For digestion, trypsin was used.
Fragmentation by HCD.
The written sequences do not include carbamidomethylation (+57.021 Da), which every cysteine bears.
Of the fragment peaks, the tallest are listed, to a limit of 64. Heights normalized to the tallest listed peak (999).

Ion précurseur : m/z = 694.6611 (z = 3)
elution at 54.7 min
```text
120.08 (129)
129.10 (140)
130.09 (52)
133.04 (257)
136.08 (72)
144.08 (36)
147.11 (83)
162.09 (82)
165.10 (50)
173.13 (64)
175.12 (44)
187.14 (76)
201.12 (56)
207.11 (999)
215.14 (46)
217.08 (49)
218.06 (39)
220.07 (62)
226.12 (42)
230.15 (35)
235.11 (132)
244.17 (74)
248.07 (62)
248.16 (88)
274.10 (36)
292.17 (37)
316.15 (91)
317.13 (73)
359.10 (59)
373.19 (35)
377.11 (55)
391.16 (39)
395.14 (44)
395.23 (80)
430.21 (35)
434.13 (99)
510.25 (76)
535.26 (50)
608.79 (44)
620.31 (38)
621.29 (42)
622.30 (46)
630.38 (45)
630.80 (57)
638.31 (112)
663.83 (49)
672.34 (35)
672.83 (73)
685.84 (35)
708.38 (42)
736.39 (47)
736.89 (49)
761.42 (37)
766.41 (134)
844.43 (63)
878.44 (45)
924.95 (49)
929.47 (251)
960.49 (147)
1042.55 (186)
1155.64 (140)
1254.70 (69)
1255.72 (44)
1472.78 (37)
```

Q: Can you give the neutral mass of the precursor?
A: 2080.961 Da, from (m/z − 1.00728) × 3.

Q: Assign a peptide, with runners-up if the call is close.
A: SFCSEGCVLLYKQDFTK, probability 0.99

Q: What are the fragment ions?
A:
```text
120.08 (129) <immonium F>
129.10 (140) <y1-H2O>
130.09 (52) <y1-NH3>
133.04 (257) <immonium C(cam)>
136.08 (72) <immonium Y>
144.08 (36) <?>
147.11 (83) <y1>
162.09 (82) <?>
165.10 (50) <?>
173.13 (64) <?>
175.12 (44) <?>
187.14 (76) <?>
201.12 (56) <?>
207.11 (999) <a2>
215.14 (46) <?>
217.08 (49) <internal-SE>
218.06 (39) <internal-GC>
220.07 (62) <internal-CS-CO>
226.12 (42) <?>
230.15 (35) <y2-H2O>
235.11 (132) <b2>
244.17 (74) <?>
248.07 (62) <internal-CS>
248.16 (88) <y2>
274.10 (36) <internal-SEG>
292.17 (37) <internal-YK>
316.15 (91) <?>
317.13 (73) <internal-GCV>
359.10 (59) <internal-CSE-H2O>
373.19 (35) <internal-CVL>
377.11 (55) <internal-CSE>
391.16 (39) <internal-QDF>
395.14 (44) <b3>
395.23 (80) <y3>
430.21 (35) <internal-GCVL>
434.13 (99) <internal-CSEG>
510.25 (76) <y4>
535.26 (50) <?>
608.79 (44) <?>
620.31 (38) <y5-H2O>
621.29 (42) <y5-NH3>
622.30 (46) <?>
630.38 (45) <?>
630.80 (57) <?>
638.31 (112) <y5>
663.83 (49) <?>
672.34 (35) <?>
672.83 (73) <?>
685.84 (35) <?>
708.38 (42) <?>
736.39 (47) <y12(2+)>
736.89 (49) <y12(2+)+i>
761.42 (37) <?>
766.41 (134) <y6>
844.43 (63) <y14(2+)>
878.44 (45) <?>
924.95 (49) <?>
929.47 (251) <y7>
960.49 (147) <?>
1042.55 (186) <y8>
1155.64 (140) <y9>
1254.70 (69) <y10>
1255.72 (44) <?>
1472.78 (37) <?>
```

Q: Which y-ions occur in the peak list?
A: y1, y2, y3, y4, y5, y6, y7, y8, y9, y10, y12 and y14.

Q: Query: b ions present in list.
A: b2 and b3.